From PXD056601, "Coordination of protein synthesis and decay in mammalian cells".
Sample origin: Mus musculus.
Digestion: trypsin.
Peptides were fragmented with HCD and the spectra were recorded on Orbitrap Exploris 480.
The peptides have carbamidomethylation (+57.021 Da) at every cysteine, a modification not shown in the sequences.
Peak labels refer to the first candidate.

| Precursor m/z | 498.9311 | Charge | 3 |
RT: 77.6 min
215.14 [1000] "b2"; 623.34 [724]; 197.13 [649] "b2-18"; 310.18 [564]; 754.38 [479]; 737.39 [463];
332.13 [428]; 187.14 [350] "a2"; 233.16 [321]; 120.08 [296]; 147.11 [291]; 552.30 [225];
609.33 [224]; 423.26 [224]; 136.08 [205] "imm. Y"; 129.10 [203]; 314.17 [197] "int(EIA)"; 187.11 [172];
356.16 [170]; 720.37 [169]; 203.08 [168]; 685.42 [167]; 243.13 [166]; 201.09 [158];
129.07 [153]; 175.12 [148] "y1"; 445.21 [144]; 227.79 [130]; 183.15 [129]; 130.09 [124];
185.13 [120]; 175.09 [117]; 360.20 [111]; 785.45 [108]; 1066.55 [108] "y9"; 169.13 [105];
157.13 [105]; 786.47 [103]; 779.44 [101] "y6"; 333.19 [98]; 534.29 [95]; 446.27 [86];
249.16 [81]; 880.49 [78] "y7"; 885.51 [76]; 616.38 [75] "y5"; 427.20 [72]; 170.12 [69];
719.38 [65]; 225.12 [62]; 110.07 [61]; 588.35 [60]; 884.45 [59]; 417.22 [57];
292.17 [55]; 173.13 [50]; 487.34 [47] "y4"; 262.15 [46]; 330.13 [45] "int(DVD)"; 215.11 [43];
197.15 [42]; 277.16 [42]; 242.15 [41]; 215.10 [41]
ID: TLDVDATYEIAKR
Probability: 95%
Modified residues: none; Bonds covered: 7 of 12; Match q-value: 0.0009; Source protein: DNA ligase 1 (Lig1, P37913); Protein positions: 724-736; Protein's organism: Mus musculus; Residues whose order the peaks leave open: T1-L2, D3-V4, D5-A6, I10-K12
Likely interfering peptide: EIMAEIYK, 2+, precursor 498.76. Ions: y1 147.11, b2 243.13, y2 310.18, y3 423.26, b4 445.21, y4 552.30, y5 623.34, y6 754.38